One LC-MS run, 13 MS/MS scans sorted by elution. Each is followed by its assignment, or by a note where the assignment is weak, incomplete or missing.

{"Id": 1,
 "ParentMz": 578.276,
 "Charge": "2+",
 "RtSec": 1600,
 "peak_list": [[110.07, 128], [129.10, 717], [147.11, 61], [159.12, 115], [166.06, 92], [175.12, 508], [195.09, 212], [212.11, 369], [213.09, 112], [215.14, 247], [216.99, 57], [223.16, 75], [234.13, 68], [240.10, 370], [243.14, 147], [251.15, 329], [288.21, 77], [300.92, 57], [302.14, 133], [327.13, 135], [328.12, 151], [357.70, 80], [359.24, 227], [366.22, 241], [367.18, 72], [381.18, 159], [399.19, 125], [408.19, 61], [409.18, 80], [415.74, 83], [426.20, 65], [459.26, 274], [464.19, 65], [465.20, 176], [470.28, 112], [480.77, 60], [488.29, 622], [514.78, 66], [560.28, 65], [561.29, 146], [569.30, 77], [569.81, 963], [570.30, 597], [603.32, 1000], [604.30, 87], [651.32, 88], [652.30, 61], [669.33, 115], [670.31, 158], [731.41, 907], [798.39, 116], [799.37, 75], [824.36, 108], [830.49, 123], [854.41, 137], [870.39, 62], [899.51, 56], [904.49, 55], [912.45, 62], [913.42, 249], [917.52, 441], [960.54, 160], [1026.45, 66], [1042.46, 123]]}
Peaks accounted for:
302.14: y3+ +PDA
798.39: y7+
913.42: y8+ +D
1042.46: y9+ +E
243.14: b2+ +IE
854.41: b7+
215.14: a2+
Sequences that fit:
1. IEDERPNPDA - 80%

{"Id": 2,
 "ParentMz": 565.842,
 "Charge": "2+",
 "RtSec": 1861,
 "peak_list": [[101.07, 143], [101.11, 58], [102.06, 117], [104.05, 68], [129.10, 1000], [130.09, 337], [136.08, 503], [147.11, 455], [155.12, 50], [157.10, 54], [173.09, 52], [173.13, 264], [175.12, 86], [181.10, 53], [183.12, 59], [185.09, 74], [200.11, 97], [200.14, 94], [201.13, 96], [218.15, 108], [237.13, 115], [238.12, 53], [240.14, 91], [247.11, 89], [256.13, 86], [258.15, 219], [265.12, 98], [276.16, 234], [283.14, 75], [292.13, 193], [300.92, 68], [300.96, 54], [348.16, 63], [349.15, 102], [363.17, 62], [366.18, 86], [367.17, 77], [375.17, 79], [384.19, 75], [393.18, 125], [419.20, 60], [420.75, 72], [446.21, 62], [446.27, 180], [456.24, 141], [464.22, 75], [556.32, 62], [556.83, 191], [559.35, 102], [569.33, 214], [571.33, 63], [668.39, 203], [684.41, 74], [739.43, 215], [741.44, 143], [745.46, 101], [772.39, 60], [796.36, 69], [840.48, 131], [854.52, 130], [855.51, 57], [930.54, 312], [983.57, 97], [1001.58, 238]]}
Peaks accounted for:
147.11: y1+ +K
276.16: y2+ +E
446.27: y4+ +GI
559.35: y5+ +I
745.46: y7+ +SV
930.54: y9+ +GQ
1001.58: y10+ +A
200.14: b2+ +KA
571.33: b6+
684.41: b7+ +I
741.44: b8+ +G
854.52: b9+ +I
983.57: b10+ +E
129.10: y1-H2O+
130.09: y1-NH3+
258.15: y2-H2O+
855.51: y8-H2O+
183.12: b2-NH3+
240.14: b3-NH3+
101.11: a1+
556.83: prec-NH3++
101.07: imm(Q)
102.06: imm(E)
Sequences that fit:
1. KAGQSVIGIEK picked at isotope +1 - 99%

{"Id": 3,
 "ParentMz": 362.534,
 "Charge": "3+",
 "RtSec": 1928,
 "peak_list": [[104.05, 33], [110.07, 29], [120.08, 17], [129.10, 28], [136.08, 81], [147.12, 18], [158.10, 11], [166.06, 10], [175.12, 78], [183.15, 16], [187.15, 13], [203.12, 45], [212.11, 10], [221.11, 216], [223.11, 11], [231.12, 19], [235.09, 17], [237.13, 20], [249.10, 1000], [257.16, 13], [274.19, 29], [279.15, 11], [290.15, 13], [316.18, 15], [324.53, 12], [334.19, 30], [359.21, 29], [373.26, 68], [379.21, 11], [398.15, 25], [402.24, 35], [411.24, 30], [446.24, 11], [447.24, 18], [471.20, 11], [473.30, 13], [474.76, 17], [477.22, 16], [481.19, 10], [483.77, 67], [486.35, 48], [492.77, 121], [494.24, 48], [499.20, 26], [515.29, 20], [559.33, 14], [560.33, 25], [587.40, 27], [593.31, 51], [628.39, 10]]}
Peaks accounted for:
175.12: y1+ +R
274.19: y2+ +V
373.26: y3+ +V
486.35: y4+ +I
587.40: y5+ +T
411.24: y7++ +D[Dehydrated]H
492.77: y8++ +Y
499.20: b4+
257.16: y2-NH3+
402.24: y7-H2O++
483.77: y8-H2O++
481.19: b4-H2O+
237.13: a2+
398.15: int(YD[Dehydrated]H)
110.07: imm(H)
136.08: imm(Y)
Sequences that fit:
1. TYD[Dehydrated]HTIVVR - 85%

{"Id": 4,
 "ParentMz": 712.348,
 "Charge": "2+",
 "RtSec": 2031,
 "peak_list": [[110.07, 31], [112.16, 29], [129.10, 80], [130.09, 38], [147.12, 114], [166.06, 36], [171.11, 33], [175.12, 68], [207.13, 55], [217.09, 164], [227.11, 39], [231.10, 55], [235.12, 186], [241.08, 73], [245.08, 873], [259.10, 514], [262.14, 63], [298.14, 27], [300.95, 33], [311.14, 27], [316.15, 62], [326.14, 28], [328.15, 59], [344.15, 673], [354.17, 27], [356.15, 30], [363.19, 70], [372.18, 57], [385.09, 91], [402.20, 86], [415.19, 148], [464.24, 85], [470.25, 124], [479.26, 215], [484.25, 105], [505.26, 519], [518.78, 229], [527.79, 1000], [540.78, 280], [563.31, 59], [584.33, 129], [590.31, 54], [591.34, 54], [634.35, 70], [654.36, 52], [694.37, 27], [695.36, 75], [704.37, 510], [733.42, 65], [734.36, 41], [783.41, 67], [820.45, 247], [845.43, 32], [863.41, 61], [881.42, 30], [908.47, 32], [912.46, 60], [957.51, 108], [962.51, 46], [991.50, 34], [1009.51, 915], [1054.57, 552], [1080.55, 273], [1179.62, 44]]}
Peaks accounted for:
147.12: y1+ +K
470.25: y3+ +H[Carbamidomethyl]E
654.36: y5+ +LA
783.41: y6+ +E
912.46: y7+ +E
1009.51: y8+ +P
505.26: y8++
1080.55: y9+ +A
540.78: y9++
1179.62: y10+ +V
590.31: y10++
245.08: b2+ +DE
344.15: b3+ +V
415.19: b4+ +A
129.10: y1-H2O+
130.09: y1-NH3+
991.50: y8-H2O+
326.14: b3-H2O+
217.09: a2+
316.15: a3+
171.11: int(VA)
227.11: int(PE)
231.10: int(EE-CO)
241.08: int(EE-H2O)
259.10: int(EE)
298.14: int(APE)
354.17: int(EEL-H2O)
356.15: int(PEE)
372.18: int(EEL)
734.36: int(PEELAH[Carbamidomethyl])
110.07: imm(H)
Sequences that fit:
1. DEVAPEELAH[Carbamidomethyl]EK - 50%
2. DEVAPEELAHE[Carbamidomethyl]K - 20%
The peaks do not settle the modification site.

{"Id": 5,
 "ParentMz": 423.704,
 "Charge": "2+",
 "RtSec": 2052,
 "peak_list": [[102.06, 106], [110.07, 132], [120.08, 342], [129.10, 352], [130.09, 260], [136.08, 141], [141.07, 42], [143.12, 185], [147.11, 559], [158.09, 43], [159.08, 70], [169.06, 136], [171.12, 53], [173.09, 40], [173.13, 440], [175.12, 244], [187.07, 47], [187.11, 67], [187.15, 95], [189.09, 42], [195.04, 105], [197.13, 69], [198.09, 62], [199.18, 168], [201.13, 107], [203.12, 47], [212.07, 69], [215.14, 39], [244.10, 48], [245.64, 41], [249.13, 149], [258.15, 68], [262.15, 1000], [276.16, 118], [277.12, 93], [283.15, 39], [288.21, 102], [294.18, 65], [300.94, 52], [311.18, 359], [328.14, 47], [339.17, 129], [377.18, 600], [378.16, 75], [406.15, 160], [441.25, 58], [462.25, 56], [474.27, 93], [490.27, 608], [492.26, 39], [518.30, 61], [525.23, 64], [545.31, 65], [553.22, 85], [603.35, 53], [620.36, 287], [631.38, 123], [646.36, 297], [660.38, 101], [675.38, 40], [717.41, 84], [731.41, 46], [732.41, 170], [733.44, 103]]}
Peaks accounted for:
147.11: y1+ +K
294.18: y2+ +F
441.25: y3+ +F
212.07: b2+ +N[Ammonia-loss]N
406.15: b4+ +GH
553.22: b5+ +F
129.10: y1-H2O+
130.09: y1-NH3+
195.04: b2-NH3+
378.16: a4+
525.23: a5+
110.07: imm(H)
120.08: imm(F)
Sequences that fit:
1. N[Ammonia-loss]NGHFFK - 25%
2. NN[Ammonia-loss]GHFFK - 25%
The peaks do not settle the modification site.

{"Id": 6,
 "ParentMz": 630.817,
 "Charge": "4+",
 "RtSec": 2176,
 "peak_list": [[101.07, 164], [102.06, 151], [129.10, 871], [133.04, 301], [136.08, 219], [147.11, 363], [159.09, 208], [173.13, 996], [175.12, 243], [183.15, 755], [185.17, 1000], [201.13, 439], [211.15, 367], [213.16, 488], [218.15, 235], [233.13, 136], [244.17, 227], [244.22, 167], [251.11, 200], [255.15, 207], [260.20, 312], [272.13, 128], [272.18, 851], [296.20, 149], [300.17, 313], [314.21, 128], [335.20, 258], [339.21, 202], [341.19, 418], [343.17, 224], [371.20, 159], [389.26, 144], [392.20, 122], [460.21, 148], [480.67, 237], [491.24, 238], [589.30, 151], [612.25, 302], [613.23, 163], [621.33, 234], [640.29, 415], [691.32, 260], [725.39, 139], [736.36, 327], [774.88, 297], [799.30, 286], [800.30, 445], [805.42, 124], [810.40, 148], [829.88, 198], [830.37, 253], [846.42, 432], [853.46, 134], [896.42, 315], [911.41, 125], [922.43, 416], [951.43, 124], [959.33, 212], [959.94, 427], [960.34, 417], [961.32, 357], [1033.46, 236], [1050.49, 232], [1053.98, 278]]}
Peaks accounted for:
147.11: y1+ +K
260.20: y2+ +L
829.88: y15++
911.41: y16++ +Y
959.94: y17++ +P
640.29: y17+++
1053.98: y19++ +ST
213.16: b2+ +LV
314.21: b3+ +T
129.10: y1-H2O+
951.43: y17-NH3++
296.20: b3-H2O+
185.17: a2+
102.06: imm(E)
136.08: imm(Y)
Sequences that fit:
1. LVTVSTPYNDTDEKDNGSAHDLK picked at isotope +1 - 90%

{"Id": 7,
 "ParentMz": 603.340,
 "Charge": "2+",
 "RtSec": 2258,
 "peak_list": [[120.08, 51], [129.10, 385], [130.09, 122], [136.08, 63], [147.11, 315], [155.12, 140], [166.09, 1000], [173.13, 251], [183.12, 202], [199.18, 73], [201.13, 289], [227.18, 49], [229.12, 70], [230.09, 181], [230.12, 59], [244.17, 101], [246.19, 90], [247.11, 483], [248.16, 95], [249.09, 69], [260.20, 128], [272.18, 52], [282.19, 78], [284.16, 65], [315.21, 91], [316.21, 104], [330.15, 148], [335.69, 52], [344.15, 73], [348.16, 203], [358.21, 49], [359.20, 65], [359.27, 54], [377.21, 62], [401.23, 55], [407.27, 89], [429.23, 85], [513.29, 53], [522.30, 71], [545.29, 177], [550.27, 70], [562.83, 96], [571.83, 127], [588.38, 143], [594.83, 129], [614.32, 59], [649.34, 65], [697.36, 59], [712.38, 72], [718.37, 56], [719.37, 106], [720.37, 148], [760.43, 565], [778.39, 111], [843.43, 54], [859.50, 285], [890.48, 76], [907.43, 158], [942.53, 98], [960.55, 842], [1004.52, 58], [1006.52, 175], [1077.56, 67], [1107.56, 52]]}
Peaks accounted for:
147.11: y1+ +K
260.20: y2+ +L
407.27: y3+ +F
1077.56: y10+
614.32: b6+
129.10: y1-H2O+
130.09: y1-NH3+
183.12: b2-NH3+
594.83: prec-NH3++
120.08: imm(F)
Sequences that fit:
1. KAAEN[Deamidated]VANFLK - 40%
2. KAAENVAN[Deamidated]FLK - 25%
The peaks do not settle the modification site.

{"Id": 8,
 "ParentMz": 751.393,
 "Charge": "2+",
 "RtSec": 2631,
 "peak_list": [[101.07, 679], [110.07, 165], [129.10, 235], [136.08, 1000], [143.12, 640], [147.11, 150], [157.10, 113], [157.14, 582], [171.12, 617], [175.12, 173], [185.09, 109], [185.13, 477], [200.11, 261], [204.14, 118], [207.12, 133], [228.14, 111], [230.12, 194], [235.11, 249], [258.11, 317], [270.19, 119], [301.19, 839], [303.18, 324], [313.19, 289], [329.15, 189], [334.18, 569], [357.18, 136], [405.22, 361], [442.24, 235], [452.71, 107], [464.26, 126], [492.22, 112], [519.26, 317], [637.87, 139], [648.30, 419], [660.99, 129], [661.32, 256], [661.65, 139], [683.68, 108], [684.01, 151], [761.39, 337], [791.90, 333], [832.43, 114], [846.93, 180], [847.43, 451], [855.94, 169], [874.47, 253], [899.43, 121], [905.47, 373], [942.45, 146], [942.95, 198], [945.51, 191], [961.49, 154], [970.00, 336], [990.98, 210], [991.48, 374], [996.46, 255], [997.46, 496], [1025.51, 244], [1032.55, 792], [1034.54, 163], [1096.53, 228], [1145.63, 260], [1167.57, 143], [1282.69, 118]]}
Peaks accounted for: no ion series assigned
Sequences that fit: unknown

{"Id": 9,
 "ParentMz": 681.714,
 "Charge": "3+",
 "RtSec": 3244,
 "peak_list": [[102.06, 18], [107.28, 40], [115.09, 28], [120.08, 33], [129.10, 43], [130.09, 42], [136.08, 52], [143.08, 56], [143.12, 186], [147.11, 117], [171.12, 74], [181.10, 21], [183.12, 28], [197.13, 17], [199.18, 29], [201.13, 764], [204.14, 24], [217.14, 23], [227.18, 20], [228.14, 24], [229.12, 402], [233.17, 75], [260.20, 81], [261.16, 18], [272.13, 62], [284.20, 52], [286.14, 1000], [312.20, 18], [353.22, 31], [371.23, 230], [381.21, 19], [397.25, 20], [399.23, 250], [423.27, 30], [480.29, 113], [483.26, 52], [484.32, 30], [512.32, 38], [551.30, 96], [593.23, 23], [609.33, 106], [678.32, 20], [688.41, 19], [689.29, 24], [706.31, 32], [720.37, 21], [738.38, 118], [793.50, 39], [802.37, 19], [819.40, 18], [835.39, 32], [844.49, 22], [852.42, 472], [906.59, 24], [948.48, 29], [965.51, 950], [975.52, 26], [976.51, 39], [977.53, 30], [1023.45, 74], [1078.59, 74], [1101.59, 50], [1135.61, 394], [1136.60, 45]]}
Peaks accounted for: no ion series assigned
Sequences that fit: no reliable match

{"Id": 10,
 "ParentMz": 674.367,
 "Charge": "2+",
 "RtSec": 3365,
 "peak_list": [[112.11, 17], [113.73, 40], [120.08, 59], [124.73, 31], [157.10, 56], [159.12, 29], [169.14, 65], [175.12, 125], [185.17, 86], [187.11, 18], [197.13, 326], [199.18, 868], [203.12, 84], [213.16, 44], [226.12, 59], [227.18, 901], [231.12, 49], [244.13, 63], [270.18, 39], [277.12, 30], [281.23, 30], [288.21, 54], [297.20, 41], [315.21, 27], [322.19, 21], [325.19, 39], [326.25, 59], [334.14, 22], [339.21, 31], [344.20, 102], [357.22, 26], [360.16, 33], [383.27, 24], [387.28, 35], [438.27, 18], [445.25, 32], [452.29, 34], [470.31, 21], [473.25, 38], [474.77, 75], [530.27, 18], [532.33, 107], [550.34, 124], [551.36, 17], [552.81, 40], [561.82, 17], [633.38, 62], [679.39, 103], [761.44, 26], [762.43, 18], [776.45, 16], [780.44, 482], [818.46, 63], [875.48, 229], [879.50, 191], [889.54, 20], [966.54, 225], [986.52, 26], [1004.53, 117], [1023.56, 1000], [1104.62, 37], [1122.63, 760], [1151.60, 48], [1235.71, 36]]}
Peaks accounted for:
175.12: y1+ +R
322.19: y2+ +F
532.33: y4+ +PL
633.38: y5+ +T
761.44: y6+ +Q
818.46: y7+ +G
875.48: y8+ +G
1004.53: y9+ +E
1151.60: y10+ +F
197.13: b2+ +[Delta:H(2)C(2)]-LG
344.20: b3+ +F
473.25: b4+ +E
530.27: b5+ +G
986.52: y9-H2O+
112.11: a1+
169.14: a2+
445.25: a4+
120.08: imm(F)
Sequences that fit:
1. [Delta:H(2)C(2)]-LGFEGGQTPLFR - 85%

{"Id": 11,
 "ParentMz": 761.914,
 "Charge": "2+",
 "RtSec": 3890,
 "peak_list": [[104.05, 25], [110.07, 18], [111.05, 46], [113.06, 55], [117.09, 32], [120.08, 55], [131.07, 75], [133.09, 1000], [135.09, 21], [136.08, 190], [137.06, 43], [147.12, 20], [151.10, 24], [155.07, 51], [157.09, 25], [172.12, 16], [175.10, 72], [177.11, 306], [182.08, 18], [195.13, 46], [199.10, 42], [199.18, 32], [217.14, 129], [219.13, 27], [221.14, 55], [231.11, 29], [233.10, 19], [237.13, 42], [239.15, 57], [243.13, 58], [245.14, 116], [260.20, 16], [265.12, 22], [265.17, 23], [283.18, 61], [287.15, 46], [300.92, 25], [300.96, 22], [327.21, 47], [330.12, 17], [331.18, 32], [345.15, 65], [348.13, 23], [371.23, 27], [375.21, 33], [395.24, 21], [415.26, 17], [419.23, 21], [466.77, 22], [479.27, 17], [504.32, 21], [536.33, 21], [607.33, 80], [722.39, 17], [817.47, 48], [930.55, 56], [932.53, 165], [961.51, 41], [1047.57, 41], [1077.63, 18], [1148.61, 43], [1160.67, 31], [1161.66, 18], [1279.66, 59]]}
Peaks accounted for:
182.08: y1+ +Y
345.15: y2+ +Y
479.27: b4+
607.33: b5+ +Q
817.47: b7+ +PL
930.55: b8+ +I
1077.63: b9+ +F
1160.67: b10-H2O+
1161.66: b10-NH3+
110.07: imm(H)
120.08: imm(F)
136.08: imm(Y)
Sequences that fit:
1. DLIHQPLIFTYY - 90%

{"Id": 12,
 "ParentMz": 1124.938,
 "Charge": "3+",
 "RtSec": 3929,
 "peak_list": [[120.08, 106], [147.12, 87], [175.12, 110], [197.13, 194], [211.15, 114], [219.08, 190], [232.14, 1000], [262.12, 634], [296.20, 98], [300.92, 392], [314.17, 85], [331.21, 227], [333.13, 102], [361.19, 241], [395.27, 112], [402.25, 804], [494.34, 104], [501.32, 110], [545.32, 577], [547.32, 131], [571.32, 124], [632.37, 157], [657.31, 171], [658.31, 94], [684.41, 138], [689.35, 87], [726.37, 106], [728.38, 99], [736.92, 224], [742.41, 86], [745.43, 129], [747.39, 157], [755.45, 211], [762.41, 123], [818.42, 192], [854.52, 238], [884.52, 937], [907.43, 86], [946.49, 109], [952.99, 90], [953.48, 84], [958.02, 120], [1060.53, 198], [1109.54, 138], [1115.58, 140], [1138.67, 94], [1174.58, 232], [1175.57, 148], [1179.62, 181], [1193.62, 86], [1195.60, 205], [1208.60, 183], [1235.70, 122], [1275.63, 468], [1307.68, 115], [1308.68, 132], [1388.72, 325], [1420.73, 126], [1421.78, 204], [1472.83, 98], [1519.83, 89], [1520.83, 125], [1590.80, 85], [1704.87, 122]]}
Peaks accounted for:
175.12: y1+ +R
232.14: y2+ +G
331.21: y3+ +V
402.25: y4+ +A
501.32: y5+ +V
632.37: y6+ +M
747.39: y7+ +D
818.42: y8+ +A
946.49: y9+ +Q
1060.53: y10+ +N
1174.58: y11+ +N
1275.63: y12+ +T
1388.72: y13+ +I
1308.68: y26++
262.12: b2+ +FN
361.19: b3+ +V
571.32: b5+ +PI
684.41: b6+ +I
755.45: b7+ +A
854.52: b8+ +V
1138.67: b11+ +GNL
197.13: int(VP)
211.15: int(PI)
395.27: int(PIIA)
494.34: int(PIIAV)
120.08: imm(F)
Sequences that fit:
1. FNVPIIAVGNLSDAALSNSVITNNQADMVAVGR picked at isotope +2 - 95%

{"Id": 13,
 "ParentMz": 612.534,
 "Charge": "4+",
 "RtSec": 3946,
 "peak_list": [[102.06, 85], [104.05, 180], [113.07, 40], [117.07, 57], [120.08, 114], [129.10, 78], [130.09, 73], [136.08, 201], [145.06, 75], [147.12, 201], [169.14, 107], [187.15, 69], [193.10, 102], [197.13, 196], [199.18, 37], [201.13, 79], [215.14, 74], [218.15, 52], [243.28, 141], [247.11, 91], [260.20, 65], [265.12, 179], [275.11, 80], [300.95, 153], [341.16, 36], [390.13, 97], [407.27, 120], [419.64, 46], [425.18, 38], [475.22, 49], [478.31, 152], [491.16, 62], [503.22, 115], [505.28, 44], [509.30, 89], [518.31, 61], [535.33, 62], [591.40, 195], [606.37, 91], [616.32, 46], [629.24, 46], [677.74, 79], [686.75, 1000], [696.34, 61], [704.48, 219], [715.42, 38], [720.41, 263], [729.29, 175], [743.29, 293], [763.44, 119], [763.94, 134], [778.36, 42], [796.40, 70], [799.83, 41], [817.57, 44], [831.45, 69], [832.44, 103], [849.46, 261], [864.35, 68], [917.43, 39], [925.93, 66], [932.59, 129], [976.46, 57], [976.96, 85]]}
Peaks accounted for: no ion series assigned
Sequences that fit: no peptide assigned

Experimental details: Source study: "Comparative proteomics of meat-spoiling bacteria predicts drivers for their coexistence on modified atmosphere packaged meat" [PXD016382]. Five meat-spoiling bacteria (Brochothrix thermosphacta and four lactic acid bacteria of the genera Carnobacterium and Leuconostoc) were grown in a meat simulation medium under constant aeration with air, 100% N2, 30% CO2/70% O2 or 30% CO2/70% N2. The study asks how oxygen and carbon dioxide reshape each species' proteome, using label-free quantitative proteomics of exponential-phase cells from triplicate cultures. Peptides were produced with trypsin as the protease. Setup: Q Exactive HF-X, HCD.